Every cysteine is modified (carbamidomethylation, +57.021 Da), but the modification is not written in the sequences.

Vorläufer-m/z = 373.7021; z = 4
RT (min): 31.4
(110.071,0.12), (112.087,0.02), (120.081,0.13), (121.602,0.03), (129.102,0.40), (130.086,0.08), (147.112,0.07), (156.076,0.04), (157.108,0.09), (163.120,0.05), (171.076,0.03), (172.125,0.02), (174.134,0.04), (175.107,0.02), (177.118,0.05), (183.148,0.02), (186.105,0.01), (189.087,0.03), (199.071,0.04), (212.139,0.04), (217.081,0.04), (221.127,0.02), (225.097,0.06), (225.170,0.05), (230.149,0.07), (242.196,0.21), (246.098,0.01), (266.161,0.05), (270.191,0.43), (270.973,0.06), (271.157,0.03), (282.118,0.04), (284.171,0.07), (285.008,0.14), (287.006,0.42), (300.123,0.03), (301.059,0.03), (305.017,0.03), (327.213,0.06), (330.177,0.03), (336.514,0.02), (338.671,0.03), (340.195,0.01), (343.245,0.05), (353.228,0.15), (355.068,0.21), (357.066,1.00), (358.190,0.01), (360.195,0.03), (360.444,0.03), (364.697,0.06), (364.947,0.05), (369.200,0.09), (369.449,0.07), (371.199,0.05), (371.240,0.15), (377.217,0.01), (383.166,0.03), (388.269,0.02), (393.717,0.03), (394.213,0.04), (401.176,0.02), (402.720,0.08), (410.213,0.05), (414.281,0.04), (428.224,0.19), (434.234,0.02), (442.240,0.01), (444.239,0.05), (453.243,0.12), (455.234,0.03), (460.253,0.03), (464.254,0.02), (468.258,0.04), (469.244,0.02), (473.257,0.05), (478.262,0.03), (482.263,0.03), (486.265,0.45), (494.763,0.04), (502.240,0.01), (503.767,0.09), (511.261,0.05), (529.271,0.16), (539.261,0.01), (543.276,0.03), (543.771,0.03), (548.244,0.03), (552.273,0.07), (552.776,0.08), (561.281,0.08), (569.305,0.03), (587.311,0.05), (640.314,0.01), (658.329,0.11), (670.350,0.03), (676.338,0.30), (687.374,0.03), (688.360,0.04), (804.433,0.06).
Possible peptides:
1. RLTDTTKFTGSHK 99%
Formula: C64H106N20O21
Calculated mass: 1490.7841 Da
Precursor mass error: -3.2 ppm
Intensity explained: 61%
Neutral mass: 1490.779 Da
Fragment matches: 110.071: H immonium | 112.087: R-NH3 immonium | 120.081: F immonium | 129.102: y1-H2O | 130.086: y1-NH3 | 147.112: y1 | 177.118: b3-H2O++ | 186.105: y3++ | 189.087: int. TD-CO | 199.071: int. TD-H2O | 212.139: int. TK-H2O | 217.081: int. TD | 225.097: int. SH | 230.149: int. TK | 242.196: a2 | 266.161: y2-H2O | 270.191: b2 | 282.118: int. GSH | 284.171: y2 | 338.671: y6++ | 343.245: a3 | 353.228: b3-H2O | 369.200: p-H2O++++ | 369.449: p-NH3++++ | 371.199: y3 | 371.240: b3 | 377.217: int. TKF | 383.166: int. TGSH | 393.717: y7-H2O++ | 402.720: y7++ | 410.213: y4-H2O | 428.224: y4 | 434.234: int. KFTG | 444.239: y8-H2O++ | 453.243: y8++ | 468.258: b4-H2O | 473.257: b8-H2O++ | 478.262: int. TTKF | 482.263: b8++ | 486.265: b4 | 494.763: y9-H2O++ | 503.767: y9++ | 511.261: y5-H2O | 529.271: y5 | 552.273: y10-H2O++ | 552.776: y10-H2O++ iso1 | 561.281: y10++ | 569.305: b5-H2O | 587.311: b5 | 658.329: y6-H2O | 670.350: b6-H2O | 676.338: y6 | 688.360: b6 | 804.433: y7

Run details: Source organism: Homo sapiens. Which fragmentation method? HCD.